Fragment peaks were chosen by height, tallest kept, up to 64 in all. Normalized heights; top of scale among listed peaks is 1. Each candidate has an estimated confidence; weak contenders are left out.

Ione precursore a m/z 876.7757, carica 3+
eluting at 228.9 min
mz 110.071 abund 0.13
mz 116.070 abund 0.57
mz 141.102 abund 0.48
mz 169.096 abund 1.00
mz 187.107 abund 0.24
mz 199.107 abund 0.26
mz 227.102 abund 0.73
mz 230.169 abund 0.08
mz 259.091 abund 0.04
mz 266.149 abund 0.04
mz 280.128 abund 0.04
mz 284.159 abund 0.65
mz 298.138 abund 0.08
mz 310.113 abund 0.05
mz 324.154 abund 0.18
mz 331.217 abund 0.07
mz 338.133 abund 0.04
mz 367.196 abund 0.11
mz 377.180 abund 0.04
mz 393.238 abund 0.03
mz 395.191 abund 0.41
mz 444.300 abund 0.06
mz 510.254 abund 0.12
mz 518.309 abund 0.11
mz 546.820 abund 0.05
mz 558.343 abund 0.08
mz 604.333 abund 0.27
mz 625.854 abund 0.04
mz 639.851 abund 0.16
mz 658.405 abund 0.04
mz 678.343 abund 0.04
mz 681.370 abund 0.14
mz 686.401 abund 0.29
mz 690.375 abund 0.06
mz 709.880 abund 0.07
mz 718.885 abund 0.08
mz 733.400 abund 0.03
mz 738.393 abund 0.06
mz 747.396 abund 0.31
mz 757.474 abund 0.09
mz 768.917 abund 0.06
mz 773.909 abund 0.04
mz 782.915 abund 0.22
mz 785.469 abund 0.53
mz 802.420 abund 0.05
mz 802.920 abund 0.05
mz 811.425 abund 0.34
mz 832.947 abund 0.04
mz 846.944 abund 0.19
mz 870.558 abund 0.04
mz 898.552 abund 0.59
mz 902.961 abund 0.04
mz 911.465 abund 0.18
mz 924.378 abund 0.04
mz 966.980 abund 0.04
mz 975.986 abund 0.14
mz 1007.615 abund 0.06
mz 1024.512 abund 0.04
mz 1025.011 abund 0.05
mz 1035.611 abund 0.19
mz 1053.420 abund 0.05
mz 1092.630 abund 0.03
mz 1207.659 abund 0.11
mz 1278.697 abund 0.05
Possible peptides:
1. (tmt)-TLNQVIHGDATGGAGAEEPAPEPAP (confidence 99%)
Mods: a TMT 6/10/11-plex tag on the N-terminus | Elemental formula: C110[13C]4H179N30[15N]O40 | Theoretical neutral mass: 2627.3030 Da | Share of listed intensity explained: 91% | From protein: PF6 protein (CHLRE_10g434400v5, Q9ATK5) | Location: 2277-2301 | Protein's organism: Chlamydomonas reinhardtii | Observed mass: 2627.305 Da
Peak labels: {"110.071": "immonium H", "116.070": "y1", "169.096": "y2-H2O", "187.107": "y2", "199.107": "internal EP-CO", "227.102": "internal EP", "230.169": "intact tag", "259.091": "internal EE", "266.149": "y3-H2O", "280.128": "internal EPA-H2O", "284.159": "y3", "298.138": "internal EPA", "310.113": "internal HGD", "324.154": "internal PEP", "331.217": "b1", "395.191": "y4-H2O", "444.300": "b2", "510.254": "y5", "518.309": "b7(2+)", "546.820": "b8(2+)", "558.343": "b3", "604.333": "b9(2+)", "639.851": "b10(2+)", "658.405": "a4", "678.343": "y7", "681.370": "b11-H2O(2+)", "686.401": "b4", "690.375": "b11(2+)", "709.880": "b12-H2O(2+)", "718.885": "b12(2+)", "738.393": "b13-H2O(2+)", "747.396": "b13(2+)", "757.474": "a5", "773.909": "b14-H2O(2+)", "782.915": "b14(2+)", "785.469": "b5", "802.420": "b15-H2O(2+)", "802.920": "b15-NH3(2+)", "811.425": "b15(2+)", "846.944": "b16(2+)", "870.558": "a6", "898.552": "b6", "911.465": "b17(2+)", "966.980": "b18-H2O(2+)", "975.986": "b18(2+)", "1007.615": "a7", "1024.512": "b19(2+)", "1025.011": "b19(2+) 13C", "1035.611": "b7", "1092.630": "b8", "1207.659": "b9", "1278.697": "b10"}

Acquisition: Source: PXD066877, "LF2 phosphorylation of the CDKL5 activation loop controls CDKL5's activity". Biological source: Chlamydomonas reinhardtii. Sample conditions: method: TMT 6-plex, Q Exactive Plus. The protease used was trypsin. The technique used to fragment the peptides was HCD.